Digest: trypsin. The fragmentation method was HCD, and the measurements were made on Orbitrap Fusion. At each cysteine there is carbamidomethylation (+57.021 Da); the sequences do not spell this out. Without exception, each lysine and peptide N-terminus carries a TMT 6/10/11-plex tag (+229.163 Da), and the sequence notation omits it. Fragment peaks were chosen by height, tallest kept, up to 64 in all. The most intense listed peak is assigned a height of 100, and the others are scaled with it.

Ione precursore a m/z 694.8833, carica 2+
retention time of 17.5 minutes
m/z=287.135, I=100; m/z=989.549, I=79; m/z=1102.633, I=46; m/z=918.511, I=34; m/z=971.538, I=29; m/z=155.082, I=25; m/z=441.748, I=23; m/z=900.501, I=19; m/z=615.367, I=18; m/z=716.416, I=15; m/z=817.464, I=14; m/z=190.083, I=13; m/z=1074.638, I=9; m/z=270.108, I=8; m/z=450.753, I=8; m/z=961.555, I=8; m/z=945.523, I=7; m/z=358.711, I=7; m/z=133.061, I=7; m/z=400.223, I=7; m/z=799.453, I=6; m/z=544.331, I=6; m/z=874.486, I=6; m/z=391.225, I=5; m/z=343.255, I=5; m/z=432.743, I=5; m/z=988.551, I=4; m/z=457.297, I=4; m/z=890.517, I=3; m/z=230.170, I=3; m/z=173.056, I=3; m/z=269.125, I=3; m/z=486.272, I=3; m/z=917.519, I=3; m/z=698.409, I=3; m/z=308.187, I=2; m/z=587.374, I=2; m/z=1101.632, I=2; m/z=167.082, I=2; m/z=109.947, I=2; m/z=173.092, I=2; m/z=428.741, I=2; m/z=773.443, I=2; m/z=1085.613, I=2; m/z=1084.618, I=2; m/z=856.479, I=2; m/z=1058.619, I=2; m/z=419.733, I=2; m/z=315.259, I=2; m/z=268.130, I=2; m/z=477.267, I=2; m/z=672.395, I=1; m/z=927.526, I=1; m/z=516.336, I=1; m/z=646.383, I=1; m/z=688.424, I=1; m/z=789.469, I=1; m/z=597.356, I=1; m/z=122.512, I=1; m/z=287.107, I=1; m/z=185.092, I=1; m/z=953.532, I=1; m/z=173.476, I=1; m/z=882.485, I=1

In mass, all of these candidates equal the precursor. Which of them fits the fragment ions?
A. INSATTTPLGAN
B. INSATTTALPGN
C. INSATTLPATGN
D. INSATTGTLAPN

Answer: B
The matched b and y ions number 8 for A, 13 for B, 8 for C and 8 for D.

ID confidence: 0.99
Peak annotations: 133.061 is y1; 155.082 is internal PG; 173.056 is y2-NH3; 173.092 is internal AT; 190.083 is y2; 230.170 is intact tag; 269.125 is y3-H2O; 270.108 is y3-NH3; 287.135 is y3; 315.259 is a1; 343.255 is b1; 400.223 is y4; 457.297 is b2; 516.336 is a3; 544.331 is b3; 587.374 is a4; 597.356 is b4-H2O; 615.367 is b4; 688.424 is a5; 698.409 is b5-H2O; 716.416 is b5; 789.469 is a6; 799.453 is b6-H2O; 817.464 is b6; 890.517 is a7; 900.501 is b7-H2O; 918.511 is b7; 961.555 is a8; 971.538 is b8-H2O; 989.549 is b8; 1074.638 is a9; 1084.618 is b9-H2O; 1085.613 is b9-NH3; 1102.633 is b9